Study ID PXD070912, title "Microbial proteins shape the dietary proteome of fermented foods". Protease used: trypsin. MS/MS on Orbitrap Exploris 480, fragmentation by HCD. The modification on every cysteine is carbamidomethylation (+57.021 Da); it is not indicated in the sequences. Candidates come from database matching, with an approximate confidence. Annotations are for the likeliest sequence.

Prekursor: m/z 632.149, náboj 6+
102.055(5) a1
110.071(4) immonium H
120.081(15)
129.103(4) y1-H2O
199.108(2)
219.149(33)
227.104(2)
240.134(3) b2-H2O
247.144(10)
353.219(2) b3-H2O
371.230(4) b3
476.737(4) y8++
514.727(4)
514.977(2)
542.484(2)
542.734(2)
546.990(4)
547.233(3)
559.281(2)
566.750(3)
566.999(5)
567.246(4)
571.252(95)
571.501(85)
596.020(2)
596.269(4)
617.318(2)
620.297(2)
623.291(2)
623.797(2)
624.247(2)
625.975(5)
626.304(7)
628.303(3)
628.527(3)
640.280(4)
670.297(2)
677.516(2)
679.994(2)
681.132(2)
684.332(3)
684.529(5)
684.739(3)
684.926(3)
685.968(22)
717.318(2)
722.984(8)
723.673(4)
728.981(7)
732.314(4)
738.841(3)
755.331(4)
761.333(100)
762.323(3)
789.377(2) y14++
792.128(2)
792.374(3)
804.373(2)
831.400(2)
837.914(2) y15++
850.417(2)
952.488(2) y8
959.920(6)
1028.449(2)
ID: EKLPGVGGGNNNKEHAHTTTAPTTATNHPADQHEKK - 60%
Measured neutral mass: 3786.850 Da